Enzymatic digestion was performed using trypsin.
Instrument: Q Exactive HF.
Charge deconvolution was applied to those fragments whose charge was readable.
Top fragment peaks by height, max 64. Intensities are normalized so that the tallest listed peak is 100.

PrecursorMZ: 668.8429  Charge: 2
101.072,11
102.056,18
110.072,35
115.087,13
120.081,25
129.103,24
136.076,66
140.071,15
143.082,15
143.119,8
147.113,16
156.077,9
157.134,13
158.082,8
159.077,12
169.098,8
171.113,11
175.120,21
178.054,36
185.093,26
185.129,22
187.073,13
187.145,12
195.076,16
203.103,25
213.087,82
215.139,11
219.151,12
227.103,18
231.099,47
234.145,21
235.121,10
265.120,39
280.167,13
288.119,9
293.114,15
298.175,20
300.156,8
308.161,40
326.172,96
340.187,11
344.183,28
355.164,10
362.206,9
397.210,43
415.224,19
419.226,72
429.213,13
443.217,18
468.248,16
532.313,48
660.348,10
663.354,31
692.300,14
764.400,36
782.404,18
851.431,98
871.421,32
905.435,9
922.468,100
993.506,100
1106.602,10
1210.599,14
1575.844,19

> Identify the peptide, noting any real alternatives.
ETIAASTMLGQSK [0.99]

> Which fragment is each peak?
y9 (922.468); y10 (993.506); y8 (851.431); b3-18 (326.172); b2-18 (213.087); y4 (419.226); y5 (532.313); b2 (231.099); b4-18 (397.210); y7 (764.400); y6 (663.354); b3 (344.183); a2 (203.103); y1-18 (129.103); internal-IA (185.129); y2 (234.145); b4 (415.224); a1 (102.056); b5-18 (468.248); y1 (147.113); internal-AA (143.082); internal-IA-28 (157.134); internal-AA-28 (115.087); internal-TI-28 (187.145); internal-AS (159.077); internal-LG (171.113); internal-TI (215.139); Imm-Q (101.072); y11 (1106.602); y3 (362.206); y9-17 (905.435); internal-LG-28 (143.119)

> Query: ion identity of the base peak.
The peak at m/z 922.468 is assigned to y9, which represents the last 9 residues (ASTMLGQSK), charge 1+.

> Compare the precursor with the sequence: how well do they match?
Calc. m/z 668.8425, error +0.6 ppm.